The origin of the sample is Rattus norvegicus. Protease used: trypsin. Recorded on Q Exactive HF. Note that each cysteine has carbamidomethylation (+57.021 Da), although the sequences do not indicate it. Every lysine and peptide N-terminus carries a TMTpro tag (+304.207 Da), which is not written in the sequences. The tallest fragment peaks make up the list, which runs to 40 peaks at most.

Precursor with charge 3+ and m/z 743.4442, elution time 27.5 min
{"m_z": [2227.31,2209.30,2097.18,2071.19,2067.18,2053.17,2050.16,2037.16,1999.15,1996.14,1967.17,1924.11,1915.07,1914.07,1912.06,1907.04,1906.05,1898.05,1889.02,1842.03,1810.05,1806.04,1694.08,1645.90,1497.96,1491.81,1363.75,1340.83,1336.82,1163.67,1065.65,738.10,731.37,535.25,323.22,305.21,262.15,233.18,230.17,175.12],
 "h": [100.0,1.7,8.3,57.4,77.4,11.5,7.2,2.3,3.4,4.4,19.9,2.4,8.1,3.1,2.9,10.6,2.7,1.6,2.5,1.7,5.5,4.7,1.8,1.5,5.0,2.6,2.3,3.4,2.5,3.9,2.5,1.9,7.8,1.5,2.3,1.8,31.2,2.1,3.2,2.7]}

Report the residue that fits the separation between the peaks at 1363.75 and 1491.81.
The observed gap, 128.06, agrees with the residue mass of glutamine (Q), 128.06.

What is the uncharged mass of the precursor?
It comes to 2227.311 Da, via (m/z − 1.00728) × 3.

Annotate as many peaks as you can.
175.12 [y_1 +R], 262.15 [y_2 +S], 535.25 [y_5 +ASD], 731.37 [y_7 +PV], 1163.67 [y_8 +K], 1363.75 [y_10 +AE], 1491.81 [y_11 +Q], 1065.65 [b_4], 1497.96 [b_5 +K], 1694.08 [b_7 +PV], 1967.17 [b_10 +ASD], 305.21 [cleaved tag]

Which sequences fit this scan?
KQAEKPVASDSR (very strong)

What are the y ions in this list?
y1, y2, y5, y7, y8, y10 and y11.

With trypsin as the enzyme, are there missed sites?
Yes; the enzyme missed 1, after K1.